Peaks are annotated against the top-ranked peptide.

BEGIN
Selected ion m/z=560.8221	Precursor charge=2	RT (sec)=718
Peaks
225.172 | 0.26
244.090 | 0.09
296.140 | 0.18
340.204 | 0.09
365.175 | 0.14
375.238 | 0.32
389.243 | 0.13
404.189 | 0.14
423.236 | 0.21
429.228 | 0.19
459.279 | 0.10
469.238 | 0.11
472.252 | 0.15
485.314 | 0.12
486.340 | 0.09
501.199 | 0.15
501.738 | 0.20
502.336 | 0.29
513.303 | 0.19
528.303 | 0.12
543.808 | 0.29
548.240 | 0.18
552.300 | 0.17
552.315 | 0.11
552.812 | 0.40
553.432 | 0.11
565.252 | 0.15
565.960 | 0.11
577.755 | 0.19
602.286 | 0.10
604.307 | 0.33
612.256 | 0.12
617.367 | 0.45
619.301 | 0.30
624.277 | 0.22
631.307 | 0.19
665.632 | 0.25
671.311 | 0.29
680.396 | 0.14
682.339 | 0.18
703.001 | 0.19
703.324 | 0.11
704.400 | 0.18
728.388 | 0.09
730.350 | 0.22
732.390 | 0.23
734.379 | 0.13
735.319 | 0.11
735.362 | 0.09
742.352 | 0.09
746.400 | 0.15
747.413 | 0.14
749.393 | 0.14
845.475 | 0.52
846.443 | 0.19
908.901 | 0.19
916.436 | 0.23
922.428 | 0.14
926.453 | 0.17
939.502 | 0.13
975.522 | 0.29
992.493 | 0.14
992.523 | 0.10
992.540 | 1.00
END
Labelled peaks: {"375.24": "b3", "389.24": "y3", "423.24": "y7 2+", "485.31": "y4-NH3", "502.34": "y4", "552.32": "p-NH3 2+", "602.29": "b5-NH3", "617.37": "y5", "619.30": "b5", "704.40": "a6", "728.39": "y6-H2O", "732.39": "b6", "746.40": "y6", "845.48": "y7", "846.44": "b7", "975.52": "y8-NH3", "992.54": "y8"}
Ranked matches:
- KFVEDINKK 0.99
Bond coverage: 7 of 8
From protein: Chromosomal replication initiator protein DnaA (dnaA, A0A1J7BZ45)
Residues: 464-472
Observed mass: 1119.630 Da

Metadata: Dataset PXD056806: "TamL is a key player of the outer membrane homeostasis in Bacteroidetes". Sample origin: Flavobacterium johnsoniae. The sample: medium: CYE medium. Cleavage enzyme: trypsin. Tandem mass spectra were obtained on timsTOF Pro.